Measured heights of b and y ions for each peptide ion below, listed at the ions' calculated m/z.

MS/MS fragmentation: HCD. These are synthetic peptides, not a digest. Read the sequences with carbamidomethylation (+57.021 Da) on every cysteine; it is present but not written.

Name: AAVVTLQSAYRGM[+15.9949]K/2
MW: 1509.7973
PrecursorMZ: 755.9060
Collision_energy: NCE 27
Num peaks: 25
143.08 81 b(2)
147.11 84 y(1)
242.15 999 b(3)
341.22 330 b(4)
351.17 99 y(3)
442.27 369 b(5)
507.27 127 y(4)
535.28 75 y(9)++
555.35 165 b(6)
585.80 391 y(10)++
609.34 22 b(12)++
635.33 614 y(11)++
670.33 189 y(5)
683.41 84 b(7)
684.87 340 y(12)++
720.39 104 y(13)++
741.37 254 y(6)
770.44 77 b(8)
828.40 805 y(7)
956.46 943 y(8)
1069.55 498 y(9)
1160.64 101 b(11)
1170.59 872 y(10)
1269.66 242 y(11)
1364.70 70 b(13)

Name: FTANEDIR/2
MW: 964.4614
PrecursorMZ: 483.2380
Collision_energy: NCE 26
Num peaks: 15
175.12 43 y(1)
249.12 250 b(2)
288.20 337 y(2)
320.16 5 b(3)
323.66 10 y(5)++
359.18 15 y(6)++
403.23 61 y(3)
409.70 42 y(7)++
434.20 12 b(4)
532.27 84 y(4)
563.25 8 b(5)
646.32 290 y(5)
678.27 23 b(6)
717.35 999 y(6)
818.40 302 y(7)

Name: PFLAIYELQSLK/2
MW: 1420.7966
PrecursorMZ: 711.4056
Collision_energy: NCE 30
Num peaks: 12
147.11 297 y(1)
245.13 999 b(2)
347.23 155 y(3)
358.21 620 b(3)
429.25 709 b(4)
475.29 140 y(4)
542.33 194 b(5)
588.37 140 y(5)
880.48 765 y(7)
993.56 521 y(8)
1064.60 509 y(9)
1177.68 357 y(10)

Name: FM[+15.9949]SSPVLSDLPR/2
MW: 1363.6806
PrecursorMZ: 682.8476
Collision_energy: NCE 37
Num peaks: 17
175.12 122 y(1)
272.17 279 y(2)
295.11 433 b(2)
382.14 88 b(3)
385.26 710 y(3)
448.76 51 y(8)++
469.18 11 b(4)
492.28 4 y(9)++
500.28 66 y(4)
587.31 244 y(5)
609.31 3 y(11)++
700.40 293 y(6)
799.47 119 y(7)
896.52 999 y(8)
983.55 195 y(9)
1070.58 690 y(10)
1217.62 4 y(11)

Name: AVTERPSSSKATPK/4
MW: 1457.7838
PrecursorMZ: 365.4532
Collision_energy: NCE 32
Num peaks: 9
147.11 287 y(1)
171.11 331 b(2)
244.17 999 y(2)
316.19 215 y(6)++
345.21 215 y(3)
416.25 214 y(4)
430.23 566 y(12)+++
594.32 296 y(11)++
644.85 395 y(12)++

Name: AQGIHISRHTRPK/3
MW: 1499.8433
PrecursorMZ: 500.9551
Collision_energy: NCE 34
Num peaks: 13
147.11 62 y(1)
200.10 148 b(2)
257.12 84 b(3)
441.26 54 y(7)++
497.80 75 y(8)++
566.33 381 y(9)++
620.35 58 b(6)
622.87 90 y(10)++
629.35 371 b(11)++
638.37 28 y(5)
651.38 999 y(11)++
707.38 67 b(7)
715.41 87 y(12)++